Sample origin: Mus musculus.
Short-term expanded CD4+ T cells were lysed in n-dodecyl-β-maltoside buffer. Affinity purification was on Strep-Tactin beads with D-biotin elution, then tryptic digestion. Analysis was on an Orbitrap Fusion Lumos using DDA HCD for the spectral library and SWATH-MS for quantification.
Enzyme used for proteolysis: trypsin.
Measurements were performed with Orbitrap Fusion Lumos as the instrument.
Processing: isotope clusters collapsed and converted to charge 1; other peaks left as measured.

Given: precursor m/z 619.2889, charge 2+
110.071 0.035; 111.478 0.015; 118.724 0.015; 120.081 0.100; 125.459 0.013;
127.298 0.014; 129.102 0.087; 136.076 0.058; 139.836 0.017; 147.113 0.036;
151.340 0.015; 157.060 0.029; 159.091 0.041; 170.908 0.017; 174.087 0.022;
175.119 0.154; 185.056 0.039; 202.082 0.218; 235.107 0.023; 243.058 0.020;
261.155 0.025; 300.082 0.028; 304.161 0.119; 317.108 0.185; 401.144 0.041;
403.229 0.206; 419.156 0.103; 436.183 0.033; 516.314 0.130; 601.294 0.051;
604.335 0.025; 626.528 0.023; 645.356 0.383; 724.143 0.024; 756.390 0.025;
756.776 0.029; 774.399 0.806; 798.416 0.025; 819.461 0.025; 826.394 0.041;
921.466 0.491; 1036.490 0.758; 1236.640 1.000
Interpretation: SNDFEELVER
Probability correct: 0.99
Also possible: none close
Calculated mass: 1236.5622 Da; Precursor mass error: +0.8 ppm; Matched intensity: 66%; Bonds covered: 8 of 9; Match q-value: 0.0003
Fragment annotation:
110.071 0.035 = none; 111.478 0.015 = none; 118.724 0.015 = none; 120.081 0.100 = immonium F; 125.459 0.013 = none;
127.298 0.014 = none; 129.102 0.087 = none; 136.076 0.058 = none; 139.836 0.017 = none; 147.113 0.036 = none;
151.340 0.015 = none; 157.060 0.029 = none; 159.091 0.041 = none; 170.908 0.017 = none; 174.087 0.022 = a2;
175.119 0.154 = y1; 185.056 0.039 = b2-NH3; 202.082 0.218 = b2; 235.107 0.023 = none; 243.058 0.020 = none;
261.155 0.025 = none; 300.082 0.028 = b3-NH3; 304.161 0.119 = y2; 317.108 0.185 = b3; 401.144 0.041 = none;
403.229 0.206 = y3; 419.156 0.103 = none; 436.183 0.033 = none; 516.314 0.130 = y4; 601.294 0.051 = none;
604.335 0.025 = none; 626.528 0.023 = none; 645.356 0.383 = y5; 724.143 0.024 = none; 756.390 0.025 = y6-H2O;
756.776 0.029 = none; 774.399 0.806 = y6; 798.416 0.025 = none; 819.461 0.025 = none; 826.394 0.041 = none;
921.466 0.491 = y7; 1036.490 0.758 = y8; 1236.640 1.000 = none